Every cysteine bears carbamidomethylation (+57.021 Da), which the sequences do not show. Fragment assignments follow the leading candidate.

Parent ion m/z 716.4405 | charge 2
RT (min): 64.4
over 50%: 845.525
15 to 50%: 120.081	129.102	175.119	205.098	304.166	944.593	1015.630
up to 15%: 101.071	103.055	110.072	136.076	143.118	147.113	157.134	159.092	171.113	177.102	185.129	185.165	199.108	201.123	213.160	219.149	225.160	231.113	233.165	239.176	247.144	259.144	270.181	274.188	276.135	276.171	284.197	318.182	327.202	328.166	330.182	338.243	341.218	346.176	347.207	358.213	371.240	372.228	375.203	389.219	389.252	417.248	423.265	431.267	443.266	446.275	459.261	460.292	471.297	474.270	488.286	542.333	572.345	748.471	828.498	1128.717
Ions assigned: 175.119 (y1+ +R), 274.188 (y2+ +V), 748.471 (y6+), 845.525 (y7+ +P), 423.265 (y7++), 944.593 (y8+ +V), 1015.630 (y9+ +A), 1128.717 (y10+ +L), 205.098 (b2+ +FG), 304.166 (b3+ +V), 417.248 (b4+ +L), 488.286 (b5+ +A), 828.498 (y7-NH3+), 177.102 (a2+), 276.171 (a3+), 389.252 (a4+), 460.292 (a5+), 143.118 (internal AV-CO), 157.134 (internal LA-CO), 171.113 (internal AV), 185.129 (internal LA), 185.165 (internal VL-CO), 199.108 (internal PT), 213.160 (internal VL), 270.181 (internal GVL), 284.197 (internal VLA), 328.166 (internal PTF-H2O), 341.218 (internal GVLA), 346.176 (internal PTF), 459.261 (internal PTFL), 572.345 (internal PTFLL), 120.081 (Imm-F)
Top candidate: FGVLAVPTFLLVR
Assignment confidence: 99%
Could also be: nothing close
Mods: none
Elemental formula: C71H114N16O15
Calculated mass: 1430.8650 Da
Mass error: +1.0 ppm
Bonds covered: 8 of 12
Order not fixed by the main ion series: F1-G2, T8-L11

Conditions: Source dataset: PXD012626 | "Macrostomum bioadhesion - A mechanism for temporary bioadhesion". Sampled organism(s): Macrostomum lignano. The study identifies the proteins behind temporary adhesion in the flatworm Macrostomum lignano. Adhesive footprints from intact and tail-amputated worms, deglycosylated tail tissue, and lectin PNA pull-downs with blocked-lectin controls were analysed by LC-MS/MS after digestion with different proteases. Sample conditions: strain: DV1. Peptides were generated by digestion with trypsin. Spectra were acquired by HCD fragmentation; the instrument was Q Exactive.